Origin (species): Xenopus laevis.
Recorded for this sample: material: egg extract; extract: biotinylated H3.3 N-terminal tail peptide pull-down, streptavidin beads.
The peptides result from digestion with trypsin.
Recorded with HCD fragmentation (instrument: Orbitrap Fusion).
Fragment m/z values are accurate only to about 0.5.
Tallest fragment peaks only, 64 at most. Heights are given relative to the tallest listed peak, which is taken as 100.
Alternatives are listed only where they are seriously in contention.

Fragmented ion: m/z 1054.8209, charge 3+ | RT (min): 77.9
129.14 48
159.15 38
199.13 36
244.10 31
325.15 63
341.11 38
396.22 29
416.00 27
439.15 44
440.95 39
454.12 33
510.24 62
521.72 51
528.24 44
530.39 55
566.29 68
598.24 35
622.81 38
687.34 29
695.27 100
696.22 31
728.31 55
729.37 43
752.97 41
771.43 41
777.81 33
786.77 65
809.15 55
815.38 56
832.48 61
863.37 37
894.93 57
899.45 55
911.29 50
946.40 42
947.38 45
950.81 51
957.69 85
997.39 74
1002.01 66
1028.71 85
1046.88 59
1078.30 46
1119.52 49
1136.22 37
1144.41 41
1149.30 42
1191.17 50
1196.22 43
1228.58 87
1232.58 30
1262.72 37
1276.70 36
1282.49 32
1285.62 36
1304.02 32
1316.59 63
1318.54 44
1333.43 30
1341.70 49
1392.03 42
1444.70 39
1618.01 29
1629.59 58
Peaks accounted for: y5 = 695.27 | y6 = 809.15 | y8 = 997.39 | y11 = 1316.59 | y12 = 1444.70 | y14 = 1629.59 | y14²⁺ = 815.38 | y17²⁺ = 950.81 | y21²⁺ = 1144.41 | y24²⁺ = 1318.54 | b10 = 1078.30 | b11 = 1149.30 | b12 = 1262.72 | b13 = 1333.43 | y6-H2O²⁺ = 396.22 | y4 or b6 = 598.24 | y5 M+1 = 696.22
First choice: QQQAAAYDTTALASLGQQSMTSTNPMYER, probability 99%
Monoisotopic mass: 3161.4394 Da | Precursor mass error: +0.5 ppm | Explained intensity: 27% | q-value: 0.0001 | Neutral mass: 3161.441 Da | Residues whose order the peaks leave open: Q1-A5, A6-D8, S14-L15, G16-Q17, S19-T21, S22-T23, P25-R29